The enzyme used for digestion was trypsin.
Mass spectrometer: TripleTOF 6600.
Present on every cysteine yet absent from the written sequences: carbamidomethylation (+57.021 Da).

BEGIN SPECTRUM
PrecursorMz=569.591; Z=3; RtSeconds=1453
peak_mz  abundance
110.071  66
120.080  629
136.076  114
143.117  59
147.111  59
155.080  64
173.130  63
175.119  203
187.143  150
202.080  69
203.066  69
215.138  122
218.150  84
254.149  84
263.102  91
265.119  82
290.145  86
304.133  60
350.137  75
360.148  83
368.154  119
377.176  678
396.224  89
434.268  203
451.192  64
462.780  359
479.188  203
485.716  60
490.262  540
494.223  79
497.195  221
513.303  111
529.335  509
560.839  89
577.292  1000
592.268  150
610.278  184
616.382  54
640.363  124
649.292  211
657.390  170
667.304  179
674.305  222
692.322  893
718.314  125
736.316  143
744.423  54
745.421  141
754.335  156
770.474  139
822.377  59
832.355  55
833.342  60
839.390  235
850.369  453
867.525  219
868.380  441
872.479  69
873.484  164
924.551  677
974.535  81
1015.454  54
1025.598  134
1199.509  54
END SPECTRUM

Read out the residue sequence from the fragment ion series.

For the precursor at m/z 569.591 in charge state 3+, the neutral mass is 1705.751 Da.

y series | from C-terminus | start H2O + H+ (19.018):
y1 175.119: +156.101 = R
y2 290.145: +115.026 = D
y3 377.176: +87.031 = S
y4 490.262: +113.086 = L/I
y5 577.292: +87.030 = S
y6 692.322: +115.030 = D
y7 839.390: +147.068 = F
Interval from the last y ion to the full peptide (MH+): 867.37 = a gap, not read here

b ladder from the N-terminus, baseline proton = 1.007:
b 368.154: +367.147 = a gap, not read here
b 497.195: +129.041 = E
b 610.278: +113.083 = L/I
b 667.304: +57.026 = G
b 754.335: +87.031 = S
b 868.380: +114.045 = N
b 1015.454: +147.074 = F

From these steps alone: {367.147}ELGSNFDSLSDR. Any L could be I.

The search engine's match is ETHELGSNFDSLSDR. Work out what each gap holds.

Gap 367.147 -> ETH (367.149)
Whole peptide: calculated 1705.754 Da, measured 1705.751.

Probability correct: 99%
Fragment matches: imm. H (110.071), imm. F (120.080), y1 (175.119), int(SN) (202.080), int(DS) (203.066), int(FD) (263.102), y2 (290.145), y3-NH3 (360.148), b3 (368.154), y3 (377.176), b4-H2O (479.188), y4 (490.262), b4 (497.195), y5 (577.292), b5-H2O (592.268), b5 (610.278), b6-H2O (649.292), b6 (667.304), y6-H2O (674.305), y6 (692.322), b7-H2O (736.316), b7 (754.335), y7 (839.390), b8-H2O (850.369), b8 (868.380), b9 (1015.454), b11-H2O (1199.509)